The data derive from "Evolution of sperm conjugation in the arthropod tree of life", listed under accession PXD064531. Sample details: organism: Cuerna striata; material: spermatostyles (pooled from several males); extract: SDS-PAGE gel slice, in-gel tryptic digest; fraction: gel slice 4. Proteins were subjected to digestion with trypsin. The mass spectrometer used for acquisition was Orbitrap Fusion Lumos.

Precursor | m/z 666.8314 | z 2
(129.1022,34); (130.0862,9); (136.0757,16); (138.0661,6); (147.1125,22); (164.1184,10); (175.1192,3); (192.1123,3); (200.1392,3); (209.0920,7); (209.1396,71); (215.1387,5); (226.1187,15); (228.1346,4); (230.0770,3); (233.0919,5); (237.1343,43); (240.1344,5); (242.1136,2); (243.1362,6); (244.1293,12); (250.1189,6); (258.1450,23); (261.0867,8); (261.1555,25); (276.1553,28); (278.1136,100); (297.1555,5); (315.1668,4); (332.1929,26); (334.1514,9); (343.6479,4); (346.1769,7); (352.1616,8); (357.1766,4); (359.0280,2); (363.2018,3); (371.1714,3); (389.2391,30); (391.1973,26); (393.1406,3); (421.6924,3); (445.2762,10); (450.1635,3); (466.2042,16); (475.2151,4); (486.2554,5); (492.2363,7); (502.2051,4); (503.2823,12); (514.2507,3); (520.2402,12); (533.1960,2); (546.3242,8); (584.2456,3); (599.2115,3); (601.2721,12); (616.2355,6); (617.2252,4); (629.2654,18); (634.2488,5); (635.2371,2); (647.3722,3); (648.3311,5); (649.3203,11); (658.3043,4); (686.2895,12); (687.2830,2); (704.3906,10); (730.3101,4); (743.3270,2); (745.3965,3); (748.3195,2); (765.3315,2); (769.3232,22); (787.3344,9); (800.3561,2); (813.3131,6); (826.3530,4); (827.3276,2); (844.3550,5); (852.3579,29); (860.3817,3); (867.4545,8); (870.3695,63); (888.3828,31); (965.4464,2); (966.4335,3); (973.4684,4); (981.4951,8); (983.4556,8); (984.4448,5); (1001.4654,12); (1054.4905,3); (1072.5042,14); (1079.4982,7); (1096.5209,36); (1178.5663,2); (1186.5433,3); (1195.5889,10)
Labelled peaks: y1 at 147.11 | y2 at 261.16 | y3 at 332.19 | y4 at 445.28 | y5 at 546.32 | y6 at 647.37 | y7 at 704.39 | y8 at 867.45 | y9 at 981.50 | y10 at 1096.52 | y11 at 1195.59 | b2 at 237.13 | b3 at 352.16 | b4 at 466.20 | b5 at 629.27 | b6 at 686.29 | b6++ at 343.65 | b7 at 787.33 | b8 at 888.38 | b9 at 1001.47 | b10 at 1072.50 | b11 at 1186.54 | y1-H2O at 129.10 | y1-NH3 at 130.09 | y2-NH3 at 244.13 | y3-NH3 at 315.17 | y10-NH3 at 1079.50 | y11-NH3 at 1178.57 | b3-H2O at 334.15 | b7-H2O at 769.32 | b8-H2O at 870.37 | b9-H2O at 983.46 | b9-NH3 at 984.44 | b9-H2O++ at 492.24 | b10-H2O at 1054.49 | a2 at 209.14 | a5 at 601.27 | a9 at 973.47 | int TI at 215.14 | int DN at 230.08 | int NY-CO at 250.12 | int NY at 278.11 | int DNY at 393.14 | int DNYG at 450.16 | imm Y at 136.08
Potential peptides:
1. HVDNYGTTIANK 99%
Calculated monoisotopic mass: 1331.6470 Da | Mass error: +1.0 ppm | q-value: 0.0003 | Protein: Cytosol aminopeptidase domain-containing protein (g.27273, A0A1B6GLC1) | Position in protein: 391-402 | Cleavage: one end was not made by the enzyme | Residues whose order the peaks leave open: none